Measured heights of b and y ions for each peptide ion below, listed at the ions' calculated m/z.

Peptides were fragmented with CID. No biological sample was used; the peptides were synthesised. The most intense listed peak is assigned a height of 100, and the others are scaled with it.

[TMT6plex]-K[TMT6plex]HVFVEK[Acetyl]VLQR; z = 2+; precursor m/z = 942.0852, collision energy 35
303.178:1 [y2]
416.262:6 [y3]
515.330:6 [y4]
535.350:10 [b5++]
580.345:1 [y9++]
587.428:52 [b1]
599.871:11 [b6++]
684.924:64 [b7++]
685.436:80 [y5]
724.487:35 [b2]
734.458:55 [b8++]
791.000:30 [b9++]
814.478:26 [y6]
823.555:36 [b3]
855.029:27 [b10++]
913.547:25 [y7]
970.624:16 [b4]
1060.615:57 [y8]
1069.692:21 [b5]
1159.683:36 [y9]
1198.735:41 [b6]
1296.742:100 [y10]
1368.840:10 [b7]
1467.909:15 [b8]
1580.993:9 [b9]
1709.051:18 [b10]

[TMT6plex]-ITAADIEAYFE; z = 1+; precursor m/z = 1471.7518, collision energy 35
444.302:3 [b2]
515.339:9 [b3]
586.376:12 [b4]
701.403:90 [b5]
814.487:39 [b6]
943.530:76 [b7]
1014.567:100 [b8]
1177.630:98 [b9]
1324.699:53 [b10]

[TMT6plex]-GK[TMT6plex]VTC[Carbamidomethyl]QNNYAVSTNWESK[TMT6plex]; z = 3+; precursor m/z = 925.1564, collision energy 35
376.276:6 [y1]
463.308:7 [y2]
566.831:1 [b6++]
592.350:8 [y3]
623.853:5 [b7++]
680.874:16 [b8++]
743.518:2 [b3]
762.406:27 [b9++]
764.386:1 [y11++]
778.430:8 [y4]
797.924:33 [b10++]
821.407:2 [y12++]
844.566:2 [b4]
847.458:36 [b11++]
885.436:3 [y13++]
890.974:14 [b12++]
892.473:100 [y5]
941.498:3 [b13++]
993.520:9 [y6]
998.520:12 [b14++]
1004.596:2 [b5]
1065.510:1 [y16++]
1080.552:24 [y7]
1091.559:7 [b15++]
1132.655:2 [b6]
1156.081:10 [b16++]
1179.621:12 [y8]
1199.597:2 [b17++]
1244.139:2 [y17++]
1246.698:2 [b7]
1250.658:8 [y9]
1413.721:2 [y10]
1594.841:2 [b10]
1693.910:4 [b11]